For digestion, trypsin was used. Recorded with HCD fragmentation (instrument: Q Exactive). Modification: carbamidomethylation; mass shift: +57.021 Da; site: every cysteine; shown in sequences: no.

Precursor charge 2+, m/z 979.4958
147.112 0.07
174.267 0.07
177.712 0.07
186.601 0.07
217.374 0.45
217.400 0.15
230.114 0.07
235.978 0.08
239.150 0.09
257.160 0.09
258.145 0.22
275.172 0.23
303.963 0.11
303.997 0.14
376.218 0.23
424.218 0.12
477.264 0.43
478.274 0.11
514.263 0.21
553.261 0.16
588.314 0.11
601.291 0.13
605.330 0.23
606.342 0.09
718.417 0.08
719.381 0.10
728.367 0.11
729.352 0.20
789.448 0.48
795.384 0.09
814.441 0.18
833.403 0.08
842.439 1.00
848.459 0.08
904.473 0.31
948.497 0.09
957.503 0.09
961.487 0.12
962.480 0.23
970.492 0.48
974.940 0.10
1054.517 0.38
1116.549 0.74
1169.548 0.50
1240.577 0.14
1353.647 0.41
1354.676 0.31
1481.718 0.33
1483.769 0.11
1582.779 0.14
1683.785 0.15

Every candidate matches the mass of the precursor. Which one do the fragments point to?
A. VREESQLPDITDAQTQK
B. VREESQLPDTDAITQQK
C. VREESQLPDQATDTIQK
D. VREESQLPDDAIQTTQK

Answer: D
How many b and y ions does each candidate match? 12 for A, 10 for B, 11 for C and 20 for D.

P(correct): 0.99
Matched peaks: y1 at 147.112, internal QT at 230.114, b2-NH3 at 239.150, y2-H2O at 257.160, y2-NH3 at 258.145, y2 at 275.172, y3 at 376.218, y4 at 477.264, b4 at 514.263, b5 at 601.291, y5 at 605.330, y6 at 718.417, b6 at 729.352, y7 at 789.448, a7 at 814.441, b15-H2O++ at 833.403, b7 at 842.439, y8 at 904.473, p-H2O++ at 970.492, b9 at 1054.517, y10 at 1116.549, b10 at 1169.548, b11 at 1240.577, b12 at 1353.647, b13 at 1481.718, b14 at 1582.779, b15 at 1683.785